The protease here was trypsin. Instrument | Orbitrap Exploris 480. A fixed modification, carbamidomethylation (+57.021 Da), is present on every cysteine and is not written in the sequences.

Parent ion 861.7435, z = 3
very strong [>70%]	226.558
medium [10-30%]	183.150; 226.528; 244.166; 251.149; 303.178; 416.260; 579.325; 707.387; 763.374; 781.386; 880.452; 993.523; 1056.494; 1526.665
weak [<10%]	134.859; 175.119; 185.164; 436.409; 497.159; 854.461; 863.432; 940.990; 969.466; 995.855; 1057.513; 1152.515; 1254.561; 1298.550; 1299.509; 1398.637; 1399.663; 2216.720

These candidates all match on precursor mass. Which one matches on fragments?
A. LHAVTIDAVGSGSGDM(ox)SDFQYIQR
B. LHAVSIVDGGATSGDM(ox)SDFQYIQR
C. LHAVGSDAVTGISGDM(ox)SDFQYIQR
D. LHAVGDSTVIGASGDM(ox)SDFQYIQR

D, sequence LHAVGDSTVIGASGDM(ox)SDFQYIQR.

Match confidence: very strong
Peak assignments: [(175.119, "y1"), (303.178, "y2"), (416.260, "y3"), (579.325, "y4"), (707.387, "y5"), (854.461, "y6"), (969.466, "y7"), (1056.494, "y8"), (251.149, "b2"), (781.386, "b8"), (880.452, "b9"), (993.523, "b10"), (763.374, "b8-H2O")]